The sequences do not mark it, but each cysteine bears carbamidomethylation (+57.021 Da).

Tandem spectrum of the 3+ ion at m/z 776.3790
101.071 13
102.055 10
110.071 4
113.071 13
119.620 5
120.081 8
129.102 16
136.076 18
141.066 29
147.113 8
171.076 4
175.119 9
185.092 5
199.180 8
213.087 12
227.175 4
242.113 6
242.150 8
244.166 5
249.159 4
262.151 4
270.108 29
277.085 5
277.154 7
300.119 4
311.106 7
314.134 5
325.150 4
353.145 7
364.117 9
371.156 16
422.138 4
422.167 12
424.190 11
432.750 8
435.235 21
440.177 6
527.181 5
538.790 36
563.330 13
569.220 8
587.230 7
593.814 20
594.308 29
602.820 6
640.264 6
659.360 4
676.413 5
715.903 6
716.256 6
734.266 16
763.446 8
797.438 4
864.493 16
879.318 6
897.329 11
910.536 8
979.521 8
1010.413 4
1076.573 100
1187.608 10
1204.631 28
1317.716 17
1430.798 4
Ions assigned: y1 = 175.119, y3 = 435.235, y4 = 563.330, y5 = 676.413, y6 = 763.446, y7 = 864.493, y7 2+ = 432.750, y8 = 979.521, y9 = 1076.573, y9 2+ = 538.790, y10 = 1204.631, y10 2+ = 602.820, y11 = 1317.716, y11 2+ = 659.360, y12 = 1430.798, y12 2+ = 715.903, y13 2+ = 797.438, b2 = 141.066, b3 = 270.108, b4 = 371.156, b6 = 587.230, b7 = 734.266, b8 = 897.329, b9 = 1010.413, y10-NH3 = 1187.608, y10-H2O 2+ = 593.814, y10-NH3 2+ = 594.308, b4-H2O = 353.145, b5-H2O = 440.177, b6-H2O = 569.220, b7-H2O = 716.256, b8-H2O = 879.318, a2 = 113.071, a3 = 242.113, internal-PD-CO = 185.092, internal-LI-CO = 199.180, internal-PD = 213.087, internal-LI = 227.175, internal-IQ = 242.150, internal-YL-CO = 249.159, internal-EM(+15.99) = 277.085, internal-YL = 277.154, internal-M(+15.99)Y = 311.106, internal-PDT = 314.134, internal-SEM(+15.99) = 364.117, internal-M(+15.99)YL = 424.190, internal-SEM(+15.99)Y = 527.181, Imm-Q = 101.071, Imm-E = 102.055, Imm-Y = 136.076
Possible identities:
#1 (+26.02)-GGETSEM(+15.99)YLIQPDTSIKPYR 90%
Theoretical neutral mass: 2326.1151 Da | Error: +0.0 ppm | Matched intensity: 88% | Bond coverage: 16 of 19 | Protein: Fibrinogen beta chain (Fgb, Q8K0E8) | Protein positions: 238-257 | Organism: Mus musculus | Neutral mass: 2326.115 Da

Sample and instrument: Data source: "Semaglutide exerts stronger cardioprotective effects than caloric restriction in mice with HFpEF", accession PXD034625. The sample analysed here came from Mus musculus. Conditions of this sample: material: blood plasma. Proteins were digested with trypsin. MS2 fragmentation method: HCD.